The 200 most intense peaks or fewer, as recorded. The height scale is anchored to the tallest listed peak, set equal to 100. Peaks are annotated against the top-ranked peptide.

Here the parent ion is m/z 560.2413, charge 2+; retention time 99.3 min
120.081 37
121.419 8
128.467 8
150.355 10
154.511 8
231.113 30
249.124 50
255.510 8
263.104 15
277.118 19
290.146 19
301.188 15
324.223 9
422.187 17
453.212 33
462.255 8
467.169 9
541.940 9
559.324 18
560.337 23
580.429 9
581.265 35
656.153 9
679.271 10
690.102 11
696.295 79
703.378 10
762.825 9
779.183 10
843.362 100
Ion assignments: [(290.15, "y2"), (453.21, "y3"), (581.27, "y4"), (696.30, "y5"), (843.36, "y6"), (422.19, "y6++"), (277.12, "b2"), (679.27, "y5-NH3"), (249.12, "a2"), (263.10, "int. FD"), (120.08, "Imm-F")]
Call: EFFDQYRD
Probability correct: 99%
Other possibilities: -
Modified residues: none; Molecular formula: C51H66N12O17; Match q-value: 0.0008; Organism: Saccharomyces cerevisiae; Observed mass: 1118.468 Da; Order not shown by the fragments: E1-F2, R7-D8

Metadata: Organism of origin: Saccharomyces cerevisiae. The sample: material: mitochondria (mitoplasts); genotype: wild type; extract: anti-succinyllysine enrichment. Proteins were digested with trypsin. Note that the data were acquired on LTQ Orbitrap Elite with HCD fragmentation.